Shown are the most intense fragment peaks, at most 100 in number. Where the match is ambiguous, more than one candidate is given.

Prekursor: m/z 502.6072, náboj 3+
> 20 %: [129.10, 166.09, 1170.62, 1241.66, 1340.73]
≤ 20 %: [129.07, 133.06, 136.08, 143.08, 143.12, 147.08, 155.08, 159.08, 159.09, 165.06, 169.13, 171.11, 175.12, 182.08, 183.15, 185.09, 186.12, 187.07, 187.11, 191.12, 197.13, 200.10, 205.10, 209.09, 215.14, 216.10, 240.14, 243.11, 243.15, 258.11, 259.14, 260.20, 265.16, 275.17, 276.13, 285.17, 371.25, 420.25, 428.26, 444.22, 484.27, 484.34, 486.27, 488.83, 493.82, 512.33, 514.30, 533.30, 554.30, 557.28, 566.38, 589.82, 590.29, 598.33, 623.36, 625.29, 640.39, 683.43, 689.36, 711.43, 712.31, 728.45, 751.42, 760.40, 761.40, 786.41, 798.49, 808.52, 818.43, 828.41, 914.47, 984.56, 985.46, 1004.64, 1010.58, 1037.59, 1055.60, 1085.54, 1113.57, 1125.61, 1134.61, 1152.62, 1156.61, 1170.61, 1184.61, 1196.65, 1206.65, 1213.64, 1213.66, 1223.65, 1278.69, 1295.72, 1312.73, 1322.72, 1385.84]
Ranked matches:
#1 KKRKEQGEADAVF (confidence 99%)
Modifications: none
Molecular formula: C65H108N20O21
Theoretical neutral mass: 1504.7998 Da
Precursor mass error: -0.0 ppm
Explained intensity: 52%
From protein: Cell division cycle 5-like protein (cdc-5l, G5EFC4)
Observed mass: 1504.800 Da
Peak identities: b2++ (129.10), int(AV-CO) (143.12), int(GE-CO) (159.08), y1+ (166.09), int(AV) (171.11), int(GE) (187.07), int(EQ) (258.11), y2+ (265.16), b7++ (428.26), b8-NH3++ (484.27), y12++ (689.36), b6+ (798.49), b8+ (984.56), b9-H2O+ (1037.59), b9+ (1055.60), b10-H2O+ (1152.62), b10+ (1170.62), a11+ (1213.66), b11-H2O+ (1223.65), b11+ (1241.66), a12+ (1312.73), b12-H2O+ (1322.72), b12+ (1340.73)

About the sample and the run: Sample origin: Caenorhabditis elegans. Meiotic nuclei isolated from young adults; anti-HA immunoprecipitation of SYP-4::HA, SDS-PAGE, in-gel trypsin or chymotrypsin digestion; nanoLC C18 (HSS T3) coupled to Orbitrap Fusion Lumos, positive mode, data-dependent MS/MS; Mascot search with phospho (STY). Conditions of this sample: strain: syp-4::ha(ie29); gfp::cosa-1(meIs8); genotype: HA-tagged SYP-4, GFP-tagged COSA-1; material: meiotic nuclei from germline; time: young adult (48 hours after L1); medium: peptone-enriched nematode growth medium with E. coli OP50; treatment: bait: anti-HA antibody (SYP-4::HA); extract: anti-HA immunoprecipitation, in-gel digestion. The proteins underwent chymotrypsin digestion.